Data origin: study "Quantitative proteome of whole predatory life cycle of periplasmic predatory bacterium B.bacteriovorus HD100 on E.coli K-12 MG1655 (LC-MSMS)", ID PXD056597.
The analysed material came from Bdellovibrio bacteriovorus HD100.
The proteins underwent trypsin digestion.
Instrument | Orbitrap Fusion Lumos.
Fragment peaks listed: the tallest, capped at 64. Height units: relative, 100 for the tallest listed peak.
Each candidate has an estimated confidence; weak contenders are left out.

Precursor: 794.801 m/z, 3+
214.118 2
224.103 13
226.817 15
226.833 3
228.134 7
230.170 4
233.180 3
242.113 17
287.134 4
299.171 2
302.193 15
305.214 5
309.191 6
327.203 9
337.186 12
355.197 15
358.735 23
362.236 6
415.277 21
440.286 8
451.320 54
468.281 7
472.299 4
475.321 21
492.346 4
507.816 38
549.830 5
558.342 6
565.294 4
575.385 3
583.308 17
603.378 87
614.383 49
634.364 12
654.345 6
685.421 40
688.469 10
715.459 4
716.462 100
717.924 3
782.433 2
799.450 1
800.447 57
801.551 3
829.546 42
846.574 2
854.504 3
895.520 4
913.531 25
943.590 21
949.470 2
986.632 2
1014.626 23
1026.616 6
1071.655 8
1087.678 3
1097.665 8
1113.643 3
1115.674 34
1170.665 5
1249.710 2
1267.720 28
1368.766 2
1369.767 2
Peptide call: (+304.21)-GIQIINATPGSLLDAYK(+304.21)
Match confidence: 99%
Alternatives: none in contention
Calculated monoisotopic mass: 2381.3815 Da; Bond coverage: 16 of 16; From protein: 6-hydroxymethylpterin diphosphokinase MptE-like domain-containing protein (Bd1677, Q6MMF6); Location: 240-256; Species: Bdellovibrio bacteriovorus; Stretches of unproven order: none
Annotation: 451.320 (y1), 614.383 (y2), 685.421 (y3), 800.447 (y4), 913.531 (y5), 1026.616 (y6), 1113.643 (y7), 1170.665 (y8), 1267.720 (y9), 634.364 (y9++), 1368.766 (y10), 362.236 (b1), 475.321 (b2), 603.378 (b3), 716.462 (b4), 829.546 (b5), 943.590 (b6), 1014.626 (b7), 1115.674 (b8), 782.433 (y4-H2O), 895.520 (y5-H2O), 1249.710 (y9-H2O), 1097.665 (b8-H2O), 575.385 (a3), 688.469 (a4), 801.551 (a5), 986.632 (a7), 1087.678 (a8), 224.103 (int(PGS-H2O)), 228.134 (int(IN)), 242.113 (int(PGS)), 287.134 (int(NAT)), 299.171 (int(INA)), 355.197 (int(PGSL)), 468.281 (int(PGSLL)), 583.308 (int(PGSLLD)), 305.214 (intact tag), 1369.767 (y10 isotope)